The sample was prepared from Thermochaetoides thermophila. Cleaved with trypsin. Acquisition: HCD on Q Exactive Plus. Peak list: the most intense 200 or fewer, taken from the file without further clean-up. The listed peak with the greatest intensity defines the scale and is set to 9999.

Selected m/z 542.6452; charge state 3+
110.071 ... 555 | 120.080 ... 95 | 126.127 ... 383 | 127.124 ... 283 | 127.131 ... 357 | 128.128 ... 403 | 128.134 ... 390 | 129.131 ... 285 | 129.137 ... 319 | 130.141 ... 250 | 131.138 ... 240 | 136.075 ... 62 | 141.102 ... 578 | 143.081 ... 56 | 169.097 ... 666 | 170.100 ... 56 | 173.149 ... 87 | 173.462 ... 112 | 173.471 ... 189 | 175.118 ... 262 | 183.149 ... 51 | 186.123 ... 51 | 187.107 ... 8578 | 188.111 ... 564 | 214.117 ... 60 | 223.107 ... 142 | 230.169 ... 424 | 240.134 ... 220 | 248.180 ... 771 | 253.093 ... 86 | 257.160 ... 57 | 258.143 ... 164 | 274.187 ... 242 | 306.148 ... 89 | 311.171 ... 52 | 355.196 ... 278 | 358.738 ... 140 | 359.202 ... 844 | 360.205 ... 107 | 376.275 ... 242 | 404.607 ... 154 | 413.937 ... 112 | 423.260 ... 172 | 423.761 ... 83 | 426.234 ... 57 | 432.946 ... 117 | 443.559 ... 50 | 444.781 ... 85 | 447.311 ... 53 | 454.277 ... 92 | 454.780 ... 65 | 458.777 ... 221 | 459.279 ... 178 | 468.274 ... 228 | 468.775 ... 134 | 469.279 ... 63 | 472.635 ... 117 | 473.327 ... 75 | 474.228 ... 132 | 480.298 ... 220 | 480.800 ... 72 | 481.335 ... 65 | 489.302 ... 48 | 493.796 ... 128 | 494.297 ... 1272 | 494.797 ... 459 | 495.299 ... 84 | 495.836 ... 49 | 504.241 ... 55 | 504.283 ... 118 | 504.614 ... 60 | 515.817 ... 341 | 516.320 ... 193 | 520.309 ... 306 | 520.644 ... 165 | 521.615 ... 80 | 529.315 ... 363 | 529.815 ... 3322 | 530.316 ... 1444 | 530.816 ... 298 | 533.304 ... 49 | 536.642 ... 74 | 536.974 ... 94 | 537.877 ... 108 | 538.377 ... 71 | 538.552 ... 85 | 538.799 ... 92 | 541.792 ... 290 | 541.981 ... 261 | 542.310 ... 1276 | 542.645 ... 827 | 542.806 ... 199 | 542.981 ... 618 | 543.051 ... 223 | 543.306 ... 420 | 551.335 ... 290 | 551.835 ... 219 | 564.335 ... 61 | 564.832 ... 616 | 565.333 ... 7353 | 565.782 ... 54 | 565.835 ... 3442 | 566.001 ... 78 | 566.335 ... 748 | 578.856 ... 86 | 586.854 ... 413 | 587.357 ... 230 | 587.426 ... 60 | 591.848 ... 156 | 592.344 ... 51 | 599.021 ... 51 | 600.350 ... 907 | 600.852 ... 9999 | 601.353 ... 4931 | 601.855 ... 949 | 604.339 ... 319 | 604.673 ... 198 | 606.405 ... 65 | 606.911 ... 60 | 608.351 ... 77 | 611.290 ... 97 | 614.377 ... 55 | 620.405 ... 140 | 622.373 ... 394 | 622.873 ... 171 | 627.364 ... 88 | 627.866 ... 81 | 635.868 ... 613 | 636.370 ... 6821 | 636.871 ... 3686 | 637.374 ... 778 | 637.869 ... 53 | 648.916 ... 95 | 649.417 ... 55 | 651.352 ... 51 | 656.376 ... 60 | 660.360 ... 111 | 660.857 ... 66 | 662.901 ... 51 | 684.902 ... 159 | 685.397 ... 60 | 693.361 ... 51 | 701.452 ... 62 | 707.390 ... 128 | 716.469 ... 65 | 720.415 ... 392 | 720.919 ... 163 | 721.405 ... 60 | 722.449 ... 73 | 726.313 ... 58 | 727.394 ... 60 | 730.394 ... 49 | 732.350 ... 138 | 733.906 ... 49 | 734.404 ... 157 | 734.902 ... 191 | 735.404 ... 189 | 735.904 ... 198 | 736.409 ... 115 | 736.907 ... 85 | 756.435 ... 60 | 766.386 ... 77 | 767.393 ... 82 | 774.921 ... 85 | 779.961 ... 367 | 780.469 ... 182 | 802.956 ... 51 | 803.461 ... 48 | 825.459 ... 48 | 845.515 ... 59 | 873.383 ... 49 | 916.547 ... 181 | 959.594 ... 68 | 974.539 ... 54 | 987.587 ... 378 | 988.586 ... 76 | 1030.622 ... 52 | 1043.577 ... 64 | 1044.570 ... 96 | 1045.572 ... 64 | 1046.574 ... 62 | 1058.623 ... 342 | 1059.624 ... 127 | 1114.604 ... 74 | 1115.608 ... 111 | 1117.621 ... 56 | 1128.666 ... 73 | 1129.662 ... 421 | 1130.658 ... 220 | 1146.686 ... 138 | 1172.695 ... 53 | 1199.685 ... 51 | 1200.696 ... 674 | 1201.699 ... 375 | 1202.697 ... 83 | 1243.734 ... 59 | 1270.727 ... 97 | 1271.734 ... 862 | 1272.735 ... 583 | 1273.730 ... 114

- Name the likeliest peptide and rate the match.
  {"[TMT6plex]-K[TMT6plex]EEAAAAAAPAPA": 0.99}

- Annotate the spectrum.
  y2 187.107, y3 258.143, y4 355.196, y5 426.234, b1 587.426, b2 716.469, b2^2 358.738, b3 845.515, b3^2 423.260, b4 916.547, b4^2 458.777, b5 987.587, b5^2 494.297, b6 1058.623, b6^2 529.815, b7 1129.662, b7^2 565.333, b8 1200.696, b8^2 600.852, b9 1271.734, b9^2 636.370, b10^2 684.902, b11^2 720.415, y2-H2O 169.097, y3-H2O 240.134, b8-H2O^2 591.848, b9-H2O^2 627.364, a5 959.594, a6 1030.622, a8 1172.695, a9 1243.734, prec-H2O^3 536.642, prec-NH3^3 536.974, prec^3 542.645, int(AA) 143.081, int(AAA) 214.117, int(AAAP) 311.171, whole tag 230.169, reporter 126.127, reporter 127.124, reporter 127.131, reporter 128.128, reporter 128.134, reporter 129.131, reporter 129.137, reporter 130.141, reporter 131.138, y2-H2O isotope 170.100, y2 isotope 188.111, b3^2 isotope 423.761, b4^2 isotope 459.279, b5^2 isotope 494.797, b5^2 2nd isotope 495.299, b6^2 isotope 530.316, b6^2 2nd isotope 530.816, prec^3 isotope 542.981, b7^2 isotope 565.835, b7^2 2nd isotope 566.335, b8-H2O^2 isotope 592.344, b8^2 isotope 601.353, b8^2 2nd isotope 601.855, b9-H2O^2 isotope 627.866, b9^2 isotope 636.871, b9^2 2nd isotope 637.374, b10^2 isotope 685.397, b11^2 isotope 720.919, b5 isotope 988.586, b6 isotope 1059.624, b7 isotope 1130.658, b8 isotope 1201.699, b8 2nd isotope 1202.697, b9 isotope 1272.735, b9 2nd isotope 1273.730

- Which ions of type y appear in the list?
  y2, y3, y4 and y5.

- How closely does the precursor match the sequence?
  Expected m/z 542.6469; deviation -3.2 ppm.

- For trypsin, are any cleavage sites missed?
  1, located after K1.

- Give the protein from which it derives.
  Uncharacterized protein (CTHT_0043090, G0SAQ2, Chaetomium thermophilum), residues 280 to 292.